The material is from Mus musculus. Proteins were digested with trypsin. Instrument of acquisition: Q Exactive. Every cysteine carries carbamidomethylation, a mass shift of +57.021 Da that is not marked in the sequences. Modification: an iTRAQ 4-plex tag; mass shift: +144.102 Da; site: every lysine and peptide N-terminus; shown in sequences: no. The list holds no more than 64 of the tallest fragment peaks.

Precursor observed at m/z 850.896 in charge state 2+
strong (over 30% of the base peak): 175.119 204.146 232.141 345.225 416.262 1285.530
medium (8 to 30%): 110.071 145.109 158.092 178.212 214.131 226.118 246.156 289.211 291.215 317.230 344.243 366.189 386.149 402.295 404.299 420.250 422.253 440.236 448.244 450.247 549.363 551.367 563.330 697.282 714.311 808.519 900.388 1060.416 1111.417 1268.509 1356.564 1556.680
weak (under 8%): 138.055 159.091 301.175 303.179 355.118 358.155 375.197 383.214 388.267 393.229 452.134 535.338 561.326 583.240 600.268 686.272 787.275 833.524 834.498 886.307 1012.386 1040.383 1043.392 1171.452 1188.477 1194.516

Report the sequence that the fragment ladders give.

A neutral mass of 1699.777 Da follows from the precursor at m/z 850.896 with charge 2+.

y series | from C-terminus | start H2O + H+ (19.018):
y1 175.119: +156.101 = R
y2 246.156: +71.037 = A
y3 383.214: +137.058 = H
y4 440.236: +57.022 = G
y5 600.268: +160.032 = C(+57.02)
y6 714.311: +114.043 = N
y7 900.388: +186.077 = W
y8 1060.416: +160.028 = C(+57.02)
y9 1188.477: +128.061 = Q
y10 1285.530: +97.053 = P
y11 1356.564: +71.034 = A
MH+ minus the last y ion: 344.22 = a gap (could be L/I + S, or T + V, after taking off the terminal +144.10, in either order)

b fragments, read from the N-terminus, starting with one proton (1.007):
b1 232.141: +231.134 = S with the terminal +144.10
b2 345.225: +113.084 = L/I
b3 416.262: +71.037 = A

So the match is SIAPQCWNCGHAR, and its mass works out to 1699.779 Da. The masses do not tell L from I, so that choice is not read from the ladders.

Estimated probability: 0.99
Fragment assignments: {"110.071": "imm(H)", "145.109": "cleaved tag", "158.092": "y_1-17", "159.091": "imm(W)", "175.119": "y_1", "204.146": "a_1", "226.118": "PQ internal", "232.141": "b_1", "246.156": "y_2", "317.230": "a_2", "345.225": "b_2", "355.118": "CGH internal", "366.189": "y_3-17", "383.214": "y_3", "386.149": "PQC internal", "388.267": "a_3", "416.262": "b_3", "440.236": "y_4", "583.240": "y_5-17", "600.268": "y_5", "686.272": "PQCWN internal", "697.282": "y_6-17", "714.311": "y_6", "900.388": "y_7", "1043.392": "y_8-17", "1060.416": "y_8", "1171.452": "y_9-17", "1188.477": "y_9", "1268.509": "y_10-17", "1285.530": "y_10", "1356.564": "y_11"}